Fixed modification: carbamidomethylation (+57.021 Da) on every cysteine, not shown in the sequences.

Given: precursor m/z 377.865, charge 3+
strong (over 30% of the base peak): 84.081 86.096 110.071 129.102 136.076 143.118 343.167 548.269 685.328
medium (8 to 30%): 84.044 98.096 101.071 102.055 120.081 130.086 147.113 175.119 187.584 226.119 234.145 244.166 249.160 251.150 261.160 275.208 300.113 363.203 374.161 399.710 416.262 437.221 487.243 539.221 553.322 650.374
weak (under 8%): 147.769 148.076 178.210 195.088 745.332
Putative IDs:
* [Acetyl]-KYIFSFER (0.90)
Elemental formula: C55H78N12O14 | Share of listed intensity explained: 49% | Precursor neutral mass: 1130.573 Da | Stretches of unproven order: K1-Y2, F4-S5, F6-E7
What each peak is: 84.044 immonium E-H2O, 84.081 immonium K-NH3, 86.096 immonium L/I, 102.055 immonium E, 120.081 immonium F, 136.076 immonium Y, 143.118 a1, 175.119 y1, 226.119 y3++, 261.160 int(IF), 343.167 y5++, 399.710 y6++, 685.328 y5

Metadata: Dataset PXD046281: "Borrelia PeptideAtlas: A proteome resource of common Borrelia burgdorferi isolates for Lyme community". The sample was taken from Borreliella burgdorferi. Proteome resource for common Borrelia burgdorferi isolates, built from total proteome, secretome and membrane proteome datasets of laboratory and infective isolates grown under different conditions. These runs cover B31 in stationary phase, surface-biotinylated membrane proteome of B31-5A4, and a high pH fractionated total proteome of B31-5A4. Experimental condition: run type: fraction series; strain: B31-5A4; extract: total proteome, high pH reversed-phase fractionation; fraction: fraction 11.